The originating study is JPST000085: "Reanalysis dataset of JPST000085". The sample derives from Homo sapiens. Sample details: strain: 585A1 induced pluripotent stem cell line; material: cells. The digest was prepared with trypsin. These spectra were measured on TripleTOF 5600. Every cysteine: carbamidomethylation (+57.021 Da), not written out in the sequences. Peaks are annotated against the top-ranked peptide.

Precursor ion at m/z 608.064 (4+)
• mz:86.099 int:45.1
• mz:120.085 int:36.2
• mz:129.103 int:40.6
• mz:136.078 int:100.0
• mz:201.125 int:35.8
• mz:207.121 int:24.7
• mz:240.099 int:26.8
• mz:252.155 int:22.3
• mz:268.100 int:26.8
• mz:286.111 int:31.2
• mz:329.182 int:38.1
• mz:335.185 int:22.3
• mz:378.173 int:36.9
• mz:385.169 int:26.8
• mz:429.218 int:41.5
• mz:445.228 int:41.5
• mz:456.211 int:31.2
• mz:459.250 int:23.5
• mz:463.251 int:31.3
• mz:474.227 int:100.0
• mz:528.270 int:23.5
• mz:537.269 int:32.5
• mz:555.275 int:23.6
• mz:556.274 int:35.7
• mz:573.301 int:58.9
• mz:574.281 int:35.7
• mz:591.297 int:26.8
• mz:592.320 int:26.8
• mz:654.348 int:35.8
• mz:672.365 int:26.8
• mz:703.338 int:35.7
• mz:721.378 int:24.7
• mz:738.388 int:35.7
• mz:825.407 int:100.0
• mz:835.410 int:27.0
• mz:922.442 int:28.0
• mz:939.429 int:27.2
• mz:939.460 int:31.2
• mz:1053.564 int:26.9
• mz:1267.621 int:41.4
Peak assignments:
463.251 y4
738.388 y6 +FQ
825.407 y7 +S
939.460 y8 +N
1267.621 y11 +TNL
474.227 b5
672.365 b7 +VV
129.103 y1-H2O
573.301 y5-H2O
574.281 y5-NH3
922.442 y8-NH3
286.111 b3-H2O
385.169 b4-H2O
456.211 b5-H2O
555.275 b6-H2O
654.348 b7-H2O
201.125 int(TV)
329.182 int(ITN)
86.099 imm. L/I
136.078 imm. Y
Candidates, best first: {"DSTVAVVVYDITNLNSFQQTSK": 0.90}
Molecular formula: C106H169N27O38 | Bonds covered: 7 of 21 | Taxon: Homo sapiens | Measured neutral mass: 2428.227 Da